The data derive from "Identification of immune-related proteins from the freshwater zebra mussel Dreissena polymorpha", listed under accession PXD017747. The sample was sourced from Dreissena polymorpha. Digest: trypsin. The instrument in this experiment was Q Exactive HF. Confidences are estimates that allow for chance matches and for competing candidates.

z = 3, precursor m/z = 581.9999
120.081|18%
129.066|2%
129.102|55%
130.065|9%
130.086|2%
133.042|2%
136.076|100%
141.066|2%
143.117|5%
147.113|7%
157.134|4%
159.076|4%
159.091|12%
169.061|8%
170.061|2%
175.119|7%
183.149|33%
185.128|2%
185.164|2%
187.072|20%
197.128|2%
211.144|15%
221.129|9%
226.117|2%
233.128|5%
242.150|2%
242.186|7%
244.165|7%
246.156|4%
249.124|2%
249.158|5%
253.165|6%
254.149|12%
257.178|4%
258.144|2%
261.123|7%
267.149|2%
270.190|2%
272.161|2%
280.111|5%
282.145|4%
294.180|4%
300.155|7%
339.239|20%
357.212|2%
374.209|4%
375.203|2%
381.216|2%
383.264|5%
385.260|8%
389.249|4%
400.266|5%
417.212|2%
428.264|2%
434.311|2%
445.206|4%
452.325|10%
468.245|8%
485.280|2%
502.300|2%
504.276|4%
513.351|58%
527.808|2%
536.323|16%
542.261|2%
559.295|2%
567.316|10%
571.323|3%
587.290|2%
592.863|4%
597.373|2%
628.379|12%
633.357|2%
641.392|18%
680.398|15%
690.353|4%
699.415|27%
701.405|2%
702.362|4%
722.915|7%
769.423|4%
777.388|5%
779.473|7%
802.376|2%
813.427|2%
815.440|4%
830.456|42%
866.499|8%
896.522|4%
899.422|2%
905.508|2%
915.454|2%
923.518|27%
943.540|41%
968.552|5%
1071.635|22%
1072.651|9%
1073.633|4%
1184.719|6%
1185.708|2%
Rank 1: EGIYPIKIMADLRPK
Match confidence: 0.99
Mods: none
Chemical formula: C80H134N20O21S
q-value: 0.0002
Residues whose order the peaks leave open: E1-G2
Annotated peaks: y1-H2O+ (129.102), y1-NH3+ (130.086), imm Y (136.076), y1+ (147.113), a2+ (159.076), b2-H2O+ (169.061), internal PI-CO (183.149), b2+ (187.072), internal PI (211.144), internal YP-CO (233.128), internal IK (242.186), y2+ (244.165), y4++ (257.178), internal YP (261.123), internal LR (270.190), a3+ (272.161), b3-H2O+ (282.145), b3+ (300.155), internal PIK (339.239), internal IYP (374.209), y3+ (400.266), b4-H2O+ (445.206), internal PIKI (452.325), internal YPIK (502.300), y4+ (513.351), y9-NH3++ (527.808), y9++ (536.323), b5-H2O+ (542.261), y10++ (592.863), y5+ (628.379), y11++ (641.392), y6+ (699.415), y12++ (722.915), y7-NH3+ (813.427), y7+ (830.456), b8-H2O+ (896.522), y8+ (943.540), y9+ (1071.635), y10+ (1184.719)